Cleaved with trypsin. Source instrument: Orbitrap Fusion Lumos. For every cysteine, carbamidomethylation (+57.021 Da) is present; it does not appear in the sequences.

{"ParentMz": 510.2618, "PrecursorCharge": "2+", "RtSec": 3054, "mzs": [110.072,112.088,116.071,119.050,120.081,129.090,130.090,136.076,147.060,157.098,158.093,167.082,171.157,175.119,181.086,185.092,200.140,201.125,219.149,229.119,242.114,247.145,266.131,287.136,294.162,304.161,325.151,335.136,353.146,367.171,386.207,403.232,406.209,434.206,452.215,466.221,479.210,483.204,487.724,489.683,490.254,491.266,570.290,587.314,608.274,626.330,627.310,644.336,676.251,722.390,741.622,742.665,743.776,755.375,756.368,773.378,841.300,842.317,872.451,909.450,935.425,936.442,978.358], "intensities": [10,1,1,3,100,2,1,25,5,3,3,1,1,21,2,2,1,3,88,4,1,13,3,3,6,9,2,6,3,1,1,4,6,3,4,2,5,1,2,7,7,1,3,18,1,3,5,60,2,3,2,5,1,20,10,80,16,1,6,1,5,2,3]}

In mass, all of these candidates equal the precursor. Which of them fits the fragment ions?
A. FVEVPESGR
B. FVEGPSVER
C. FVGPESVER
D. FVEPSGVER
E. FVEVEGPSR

B, that is, FVEGPSVER. Ion types: b and y; matched: 5 for A, 9 for B, 7 for C, 7 for D and 5 for E.

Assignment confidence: 99%
Peak annotations:
- imm. R-NH3, 112.09
- imm. F, 120.08
- internal PS-CO, 157.10
- y1-NH3+, 158.09
- internal PS-H2O, 167.08
- y1+, 175.12
- internal PS, 185.09
- internal VE-CO, 201.13
- a2+, 219.15
- internal VE, 229.12
- internal GPS, 242.11
- b2+, 247.15
- y2-NH3+, 287.14
- y5++, 294.16
- y2+, 304.16
- y3-NH3+, 386.21
- y3+, 403.23
- y5-NH3+, 570.29
- y5+, 587.31
- y6-H2O+, 626.33
- y6-NH3+, 627.31
- y6+, 644.34
- y7-H2O+, 755.38
- y7+, 773.38
- y8+, 872.45